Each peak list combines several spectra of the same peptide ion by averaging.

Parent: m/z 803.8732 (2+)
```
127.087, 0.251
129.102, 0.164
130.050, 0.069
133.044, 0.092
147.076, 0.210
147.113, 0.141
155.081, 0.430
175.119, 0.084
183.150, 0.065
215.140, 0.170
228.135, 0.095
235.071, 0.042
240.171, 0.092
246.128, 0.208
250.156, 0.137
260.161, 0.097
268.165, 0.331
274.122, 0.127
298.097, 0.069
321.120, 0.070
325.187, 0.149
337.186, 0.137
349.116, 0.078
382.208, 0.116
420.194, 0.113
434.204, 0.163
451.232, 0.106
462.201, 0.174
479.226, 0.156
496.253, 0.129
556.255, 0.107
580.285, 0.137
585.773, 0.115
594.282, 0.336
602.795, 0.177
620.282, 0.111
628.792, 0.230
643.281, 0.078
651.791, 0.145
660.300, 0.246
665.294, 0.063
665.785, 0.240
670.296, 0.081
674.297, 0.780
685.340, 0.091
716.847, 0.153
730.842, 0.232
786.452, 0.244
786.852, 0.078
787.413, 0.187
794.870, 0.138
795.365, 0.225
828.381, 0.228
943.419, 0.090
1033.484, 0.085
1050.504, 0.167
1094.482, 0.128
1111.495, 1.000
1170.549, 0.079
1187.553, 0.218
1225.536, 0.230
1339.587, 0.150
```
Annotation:
147.076: y1 +Q
260.161: y2 +I
420.194: y3 +C[Carbamidomethyl]
828.381: y6 +RDH
943.419: y7 +D
1111.495: y9 +PA
556.255: y9++
1225.536: y10 +N
1339.587: y11 +N
670.296: y11++
155.081: b2 +GP
268.165: b3 +L
382.208: b4 +N
496.253: b5 +N
1050.504: b10
1187.553: b11 +H
594.282: b11++
674.297: b12++ +C[Carbamidomethyl]
730.842: b13++ +I
130.050: y1-NH3
1094.482: y9-NH3
250.156: b3-H2O
479.226: b5-NH3
1033.484: b10-NH3
1170.549: b11-NH3
585.773: b11-NH3++
665.294: b12-H2O++
665.785: b12-NH3++
127.087: a2
240.171: a3
794.870: p-H2O++
795.365: p-NH3++
228.135: LN internal
246.128: C[Carbamidomethyl]I-CO internal
274.122: C[Carbamidomethyl]I internal
298.097: HC[Carbamidomethyl] internal
325.187: PLN internal
133.044: immonium C(cam)
What it could be:
1) GPLNNPADRDHC[Carbamidomethyl]IQ (very strong)
PTMs: carbamidomethylation on C12
Formula: C65H103N23O23S
Matched intensity: 70%
Backbone bonds with an ion: 10 of 13

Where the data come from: Derived from Escherichia coli. Tandem mass spectra were obtained by HCD.